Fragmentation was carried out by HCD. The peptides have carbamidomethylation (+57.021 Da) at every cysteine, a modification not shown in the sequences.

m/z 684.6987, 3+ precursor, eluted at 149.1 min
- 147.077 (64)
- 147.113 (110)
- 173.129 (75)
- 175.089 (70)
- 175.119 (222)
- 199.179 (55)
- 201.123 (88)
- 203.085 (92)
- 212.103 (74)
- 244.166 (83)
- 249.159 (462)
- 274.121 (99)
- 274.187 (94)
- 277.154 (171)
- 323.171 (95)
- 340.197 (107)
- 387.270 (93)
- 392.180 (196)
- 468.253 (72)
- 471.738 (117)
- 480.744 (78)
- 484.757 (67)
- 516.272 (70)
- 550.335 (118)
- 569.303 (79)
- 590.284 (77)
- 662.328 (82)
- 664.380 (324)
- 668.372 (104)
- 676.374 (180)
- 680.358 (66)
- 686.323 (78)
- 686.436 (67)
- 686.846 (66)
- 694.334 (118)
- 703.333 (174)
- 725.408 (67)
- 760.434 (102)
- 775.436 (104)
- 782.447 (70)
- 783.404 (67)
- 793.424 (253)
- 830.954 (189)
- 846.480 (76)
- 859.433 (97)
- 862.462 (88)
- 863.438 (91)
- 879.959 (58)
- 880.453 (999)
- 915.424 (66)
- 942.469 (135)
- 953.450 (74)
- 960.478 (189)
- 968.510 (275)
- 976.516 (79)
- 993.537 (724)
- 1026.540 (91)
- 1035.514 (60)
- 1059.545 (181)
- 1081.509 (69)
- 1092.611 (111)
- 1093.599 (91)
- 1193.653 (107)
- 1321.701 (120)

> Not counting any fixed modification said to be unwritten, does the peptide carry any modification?
No.

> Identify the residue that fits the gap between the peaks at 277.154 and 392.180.
Spacing 115.026 -> aspartate (D), residue mass 115.027.

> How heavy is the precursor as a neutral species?
From (m/z − 1.00728) × 3 we get 2051.074 Da.

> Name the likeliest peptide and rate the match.
* LYDPNKQTVISENYLVR: very high

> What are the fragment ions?
| m/z | ion |
|---|---|
| 175.119 | y1+ |
| 274.187 | y2+ |
| 387.270 | y3+ |
| 550.335 | y4+ |
| 664.380 | y5+ |
| 793.424 | y6+ |
| 880.453 | y7+ |
| 993.537 | y8+ |
| 1092.611 | y9+ |
| 1193.653 | y10+ |
| 1321.701 | y11+ |
| 725.408 | y12++ |
| 830.954 | y14++ |
| 277.154 | b2+ |
| 392.180 | b3+ |
| 859.433 | b7+ |
| 960.478 | b8+ |
| 480.744 | b8++ |
| 1059.545 | b9+ |
| 863.438 | y7-NH3+ |
| 976.516 | y8-NH3+ |
| 879.959 | y15-NH3++ |
| 942.469 | b8-H2O+ |
| 471.738 | b8-H2O++ |
| 249.159 | a2+ |
| 1026.540 | parent++ |
| 173.129 | internal TV-CO |
| 201.123 | internal TV |
| 212.103 | internal PN |
| 340.197 | internal PNK |
| 468.253 | internal PNKQ |
| 569.303 | internal PNKQT |
| 668.372 | internal PNKQTV |